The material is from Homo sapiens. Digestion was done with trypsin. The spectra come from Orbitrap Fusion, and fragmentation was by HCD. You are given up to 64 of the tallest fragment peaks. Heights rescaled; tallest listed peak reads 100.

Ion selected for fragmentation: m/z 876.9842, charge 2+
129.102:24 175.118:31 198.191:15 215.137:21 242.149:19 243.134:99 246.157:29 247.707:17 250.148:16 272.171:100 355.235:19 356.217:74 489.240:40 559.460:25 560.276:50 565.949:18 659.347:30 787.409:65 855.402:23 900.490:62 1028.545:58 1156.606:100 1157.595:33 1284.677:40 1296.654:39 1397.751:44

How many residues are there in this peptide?
It contains 15 residues.

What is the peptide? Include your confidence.
LEILQQQLQVANEAR (confidence 99%)

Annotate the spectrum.
- 175.118: y1
- 215.137: a2
- 242.149: internal-LQ
- 243.134: b2
- 246.157: y2
- 355.235: internal-ILQ
- 356.217: b3
- 489.240: y4
- 560.276: y5
- 659.347: y6
- 787.409: y7
- 900.490: y8
- 1028.545: y9
- 1156.606: y10
- 1284.677: y11
- 1397.751: y12

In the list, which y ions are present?
y1, y2, y4, y5, y6, y7, y8, y9, y10, y11 and y12.

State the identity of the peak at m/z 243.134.
Peak m/z 243.134 -> b2: the first 2 residues (LE), charge 1+.

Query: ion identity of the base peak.
The peak at m/z 1156.606 is y10: the last 10 residues (QQLQVANEAR), charge 1+.

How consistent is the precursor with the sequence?
Taking 876.9838 as the calculated m/z, the error equals +0.5 ppm.